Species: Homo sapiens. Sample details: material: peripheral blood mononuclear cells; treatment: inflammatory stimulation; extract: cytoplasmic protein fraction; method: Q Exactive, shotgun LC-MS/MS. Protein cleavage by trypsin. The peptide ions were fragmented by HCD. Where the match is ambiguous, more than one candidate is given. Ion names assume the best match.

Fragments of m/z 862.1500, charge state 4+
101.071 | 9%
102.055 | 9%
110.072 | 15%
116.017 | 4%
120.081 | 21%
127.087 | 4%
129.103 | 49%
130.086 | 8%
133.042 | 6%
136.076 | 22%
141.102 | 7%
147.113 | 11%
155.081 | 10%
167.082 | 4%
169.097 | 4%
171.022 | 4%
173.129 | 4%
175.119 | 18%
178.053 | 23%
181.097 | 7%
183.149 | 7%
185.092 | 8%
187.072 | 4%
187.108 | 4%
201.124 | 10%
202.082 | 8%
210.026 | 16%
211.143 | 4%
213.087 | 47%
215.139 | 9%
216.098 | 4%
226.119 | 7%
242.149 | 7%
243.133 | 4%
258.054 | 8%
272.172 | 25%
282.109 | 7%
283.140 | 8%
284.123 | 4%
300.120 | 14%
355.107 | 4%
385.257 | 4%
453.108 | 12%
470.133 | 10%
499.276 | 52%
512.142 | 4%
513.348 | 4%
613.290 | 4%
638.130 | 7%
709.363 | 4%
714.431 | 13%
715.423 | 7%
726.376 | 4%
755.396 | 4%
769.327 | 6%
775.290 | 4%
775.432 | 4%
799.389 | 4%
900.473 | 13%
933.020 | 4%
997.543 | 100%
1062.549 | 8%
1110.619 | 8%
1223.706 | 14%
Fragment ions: y1 +R at 175.119, y2 +P at 272.172, y3 +I at 385.257, y4 +K at 513.348, y6 +SN at 714.431, y8 +GE at 900.473, y9 +P at 997.543, y9++ at 499.276, y10 +L at 1110.619, y11 +L at 1223.706, b4-NH3 at 512.142, internal PDS-H2O at 282.109, internal PGE at 284.123, internal PDS at 300.120, internal PGESNK at 613.290, immonium E at 102.055, immonium F at 120.081, immonium C(cam) at 133.042
Assignment: (ac)-C(cam)NPDSNSANC(cam)LEEKGPMFELLPGESNKIPR (90%)
Molecular formula: C144H229N41O51S3; Intensity explained: 43%; Bond coverage: 9 of 29; Species: Homo sapiens